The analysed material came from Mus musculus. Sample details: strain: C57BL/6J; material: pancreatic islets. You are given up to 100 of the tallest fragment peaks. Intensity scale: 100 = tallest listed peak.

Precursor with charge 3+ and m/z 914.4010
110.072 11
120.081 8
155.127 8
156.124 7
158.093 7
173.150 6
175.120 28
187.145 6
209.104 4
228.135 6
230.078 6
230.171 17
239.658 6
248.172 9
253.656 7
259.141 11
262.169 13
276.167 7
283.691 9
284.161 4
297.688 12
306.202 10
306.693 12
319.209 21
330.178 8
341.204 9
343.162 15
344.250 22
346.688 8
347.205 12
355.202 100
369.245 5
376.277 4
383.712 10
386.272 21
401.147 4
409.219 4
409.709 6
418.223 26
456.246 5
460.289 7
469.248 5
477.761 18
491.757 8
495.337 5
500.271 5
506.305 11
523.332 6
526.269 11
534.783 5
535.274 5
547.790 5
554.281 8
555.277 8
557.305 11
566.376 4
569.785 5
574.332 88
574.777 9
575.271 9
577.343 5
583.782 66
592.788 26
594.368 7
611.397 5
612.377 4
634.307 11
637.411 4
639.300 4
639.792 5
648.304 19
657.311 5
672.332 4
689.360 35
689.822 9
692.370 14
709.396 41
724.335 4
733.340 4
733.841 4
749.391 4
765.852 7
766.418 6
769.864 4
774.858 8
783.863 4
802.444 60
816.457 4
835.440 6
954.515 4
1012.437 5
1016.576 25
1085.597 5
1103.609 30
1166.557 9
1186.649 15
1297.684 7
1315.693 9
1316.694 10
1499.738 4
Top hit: (tmt)-RHADGS(ph)FSDEM(ox)S(ph)TILDNLATR
Assignment confidence: good
Monoisotopic mass: 2740.1768 Da
Matched intensity: 66%
Source protein: Pro-glucagon (Gcg, P55095)
Taxon: Mus musculus
Residues the ladder does not order: S6-S12, T13-I14
Matched peaks: 355.202 is b4++ | 574.332 is y5 | 583.782 is y10-NH3++ | 802.444 is y7 | 709.396 is b4 | 689.360 is y6 | 175.120 is y1 | 418.223 is b6-H3PO4++ | 592.788 is b9-H3PO4++ | 1016.576 is y9 | 386.272 is b1 | 230.171 is cleaved tag | 343.162 is int(LDN) | 692.370 is b4-NH3 | 262.169 is b2++ | 297.688 is b3++ | 347.205 is y3 | 259.141 is y2-NH3 | 506.305 is b2-NH3 | 110.072 is imm H | 557.305 is y5-NH3 | 383.712 is b5++ | 1166.557 is y10-NH3 | 120.081 is imm F | 346.688 is b4-NH3++ | 491.757 is b7-H3PO4++ | 330.178 is y3-NH3 | 158.093 is y1-NH3 | 460.289 is y4 | 253.656 is b2-NH3++ | 276.167 is y2 | 594.368 is b3 | 230.078 is int(DN) | 523.332 is b2 | 228.135 is int(NL) | 835.440 is b6-H3PO4 | 766.418 is b5 | 1085.597 is y10-H3PO4 | 456.246 is int(ILDN) | 657.311 is b10-H3PO4++ | 495.337 is a2 | 577.343 is b3-NH3 | 535.274 is b8-H3PO4++ | 209.104 is int(HA) | 749.391 is b5-NH3 | 672.332 is y6-NH3 | 566.376 is a3